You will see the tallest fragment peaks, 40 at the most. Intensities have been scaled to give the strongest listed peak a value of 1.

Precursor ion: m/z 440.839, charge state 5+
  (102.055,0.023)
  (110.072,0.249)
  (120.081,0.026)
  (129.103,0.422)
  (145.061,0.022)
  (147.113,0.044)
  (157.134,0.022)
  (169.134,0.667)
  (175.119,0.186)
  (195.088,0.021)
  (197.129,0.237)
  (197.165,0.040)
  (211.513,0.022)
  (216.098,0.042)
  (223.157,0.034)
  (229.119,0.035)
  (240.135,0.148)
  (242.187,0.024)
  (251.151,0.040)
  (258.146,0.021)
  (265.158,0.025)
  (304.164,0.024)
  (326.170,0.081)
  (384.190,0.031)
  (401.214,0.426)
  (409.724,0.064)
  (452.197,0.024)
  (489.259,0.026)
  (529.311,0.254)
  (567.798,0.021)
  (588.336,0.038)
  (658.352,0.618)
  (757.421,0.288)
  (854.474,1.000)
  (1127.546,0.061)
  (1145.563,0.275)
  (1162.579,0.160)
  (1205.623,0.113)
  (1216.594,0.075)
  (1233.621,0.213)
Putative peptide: KIHINMHGSSGALPVEKPER
How sure: very high
Other possibilities: none
Modified residues: none
Matched intensity: 87%
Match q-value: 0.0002
Taxon: Bacillus subtilis
Stretches of unproven order: K1-I2, H3-G11
Assigned peaks:
  (102.055,0.023) = imm. E
  (110.072,0.249) = imm. H
  (120.081,0.026) = ?
  (129.103,0.422) = ?
  (145.061,0.022) = internal GS
  (147.113,0.044) = ?
  (157.134,0.022) = ?
  (169.134,0.667) = internal PV-CO
  (175.119,0.186) = y_1
  (195.088,0.021) = internal HG
  (197.129,0.237) = internal PV
  (197.165,0.040) = ?
  (211.513,0.022) = ?
  (216.098,0.042) = internal SGA
  (223.157,0.034) = internal IH-CO
  (229.119,0.035) = internal VE
  (240.135,0.148) = internal EK-H2O
  (242.187,0.024) = b_2
  (251.151,0.040) = internal IH
  (258.146,0.021) = internal EK
  (265.158,0.025) = y_4++
  (304.164,0.024) = y_2
  (326.170,0.081) = internal PVE
  (384.190,0.031) = y_3-NH3
  (401.214,0.426) = y_3
  (409.724,0.064) = ?
  (452.197,0.024) = ?
  (489.259,0.026) = ?
  (529.311,0.254) = y_4
  (567.798,0.021) = ?
  (588.336,0.038) = ?
  (658.352,0.618) = y_5
  (757.421,0.288) = y_6
  (854.474,1.000) = y_7
  (1127.546,0.061) = ?
  (1145.563,0.275) = b_11-NH3
  (1162.579,0.160) = b_11
  (1205.623,0.113) = a_12
  (1216.594,0.075) = b_12-NH3
  (1233.621,0.213) = b_12

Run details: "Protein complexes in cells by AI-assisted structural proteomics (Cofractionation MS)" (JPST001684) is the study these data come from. The sample analysed here came from Bacillus subtilis subsp. subtilis str. 168. Sample details: strain: 168. The peptides result from digestion with trypsin. The data come from Q Exactive.